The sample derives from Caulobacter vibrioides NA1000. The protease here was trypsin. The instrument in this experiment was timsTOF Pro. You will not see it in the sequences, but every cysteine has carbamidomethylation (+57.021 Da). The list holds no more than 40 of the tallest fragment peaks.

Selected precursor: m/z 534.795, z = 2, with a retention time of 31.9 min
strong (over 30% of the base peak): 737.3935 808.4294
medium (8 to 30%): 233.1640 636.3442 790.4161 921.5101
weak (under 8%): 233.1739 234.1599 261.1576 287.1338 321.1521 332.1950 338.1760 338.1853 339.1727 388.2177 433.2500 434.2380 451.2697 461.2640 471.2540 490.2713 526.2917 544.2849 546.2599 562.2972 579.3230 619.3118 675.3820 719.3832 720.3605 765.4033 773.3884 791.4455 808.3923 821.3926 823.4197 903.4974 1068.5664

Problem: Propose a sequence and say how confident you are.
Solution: FLATGQLYR
Posterior probability: 0.99

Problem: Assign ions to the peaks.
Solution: 233.1640 (a2), 261.1576 (b2), 287.1338 (int. TGQ), 321.1521 (y2-NH3), 332.1950 (b3), 338.1853 (y2), 433.2500 (b4), 434.2380 (y3-NH3), 451.2697 (y3), 461.2640 (y8++), 490.2713 (b5), 526.2917 (parent-NH3++), 562.2972 (y4-NH3), 579.3230 (y4), 619.3118 (y5-NH3), 636.3442 (y5), 719.3832 (y6-H2O), 720.3605 (y6-NH3), 737.3935 (y6), 790.4161 (y7-H2O), 808.4294 (y7), 903.4974 (y8-H2O), 921.5101 (y8)

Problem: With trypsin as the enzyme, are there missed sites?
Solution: Zero missed sites.

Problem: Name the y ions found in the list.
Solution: y2, y3, y4, y5, y6, y7 and y8.

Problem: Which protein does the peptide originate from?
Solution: Isoleucine--tRNA ligase (ileS, Q9AAA5), residues 187 to 195.